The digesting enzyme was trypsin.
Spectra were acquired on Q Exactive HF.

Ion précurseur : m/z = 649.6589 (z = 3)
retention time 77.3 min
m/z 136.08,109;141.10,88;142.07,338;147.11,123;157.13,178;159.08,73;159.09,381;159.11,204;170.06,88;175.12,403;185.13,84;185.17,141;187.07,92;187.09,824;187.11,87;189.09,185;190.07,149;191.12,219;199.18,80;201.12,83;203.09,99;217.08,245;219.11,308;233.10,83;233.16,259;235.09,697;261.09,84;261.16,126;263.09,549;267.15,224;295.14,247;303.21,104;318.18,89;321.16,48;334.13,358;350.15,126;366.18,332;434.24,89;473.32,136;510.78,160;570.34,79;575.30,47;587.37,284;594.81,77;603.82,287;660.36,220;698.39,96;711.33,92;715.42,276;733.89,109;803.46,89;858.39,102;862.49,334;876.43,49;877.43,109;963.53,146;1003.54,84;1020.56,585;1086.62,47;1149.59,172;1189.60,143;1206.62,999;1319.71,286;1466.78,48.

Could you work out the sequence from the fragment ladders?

For precursor m/z 649.6589 and charge 3+: neutral mass 1945.955 Da.

y ions in order from the C-terminus, measured from water plus a proton (19.018):
y1 175.12: +156.10 = R
y2 303.21: +128.09 = K
y4 473.32: +170.11 = perhaps A + V, or G + L/I (order unknown)
y5 587.37: +114.05 = N
y6 715.42: +128.05 = Q
y7 862.49: +147.07 = F
y8 963.53: +101.04 = T
y9 1020.56: +57.03 = G
y10 1149.59: +129.03 = E
y11 1206.62: +57.03 = G
y12 1319.71: +113.09 = L/I
y13 1466.78: +147.07 = F
Remainder from the last y ion to MH+: 480.18 = a stretch of undetermined residues

b series (read from the N-terminus; start 1.007, a proton):
b2 263.09: +262.08 = perhaps D + F, or M + M (order unknown)
b3 334.13: +71.04 = A

Across the two ladders, b 334.13 to the complement of y 1466.78: 147.06 = F

Putting the steps together: <262.08>AFFLGEGTFQN<170.11>KR. This is not a full sequence. Read L as L or I.

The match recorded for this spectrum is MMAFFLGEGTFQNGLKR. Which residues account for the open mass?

MM weighs 262.081, for the gap of 262.08.
GL weighs 170.106, for the gap of 170.11.
Total: 1945.954 Da calculated, 1945.955 Da from the precursor.

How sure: 0.99
Interpreted peaks:
y1+ 175.12
y2+ 303.21
y4+ 473.32
y5+ 587.37
y6+ 715.42
y7+ 862.49
y8+ 963.53
y9+ 1020.56
y9++ 510.78
y10+ 1149.59
y10++ 575.30
y11+ 1206.62
y11++ 603.82
y12+ 1319.71
y12++ 660.36
y13+ 1466.78
y13++ 733.89
b2+ 263.09
b3+ 334.13
y5-NH3+ 570.34
y6-NH3+ 698.39
y9-NH3+ 1003.54
y11-NH3+ 1189.60
y11-H2O++ 594.81
a2+ 235.09
GT internal 159.08
GE internal 187.07
AF-CO internal 191.12
MA internal 203.09
AF internal 219.11
FL-CO internal 233.16
FL internal 261.16
FF-CO internal 267.15
FF internal 295.14
FLG internal 318.18
MAF internal 350.15
AFF internal 366.18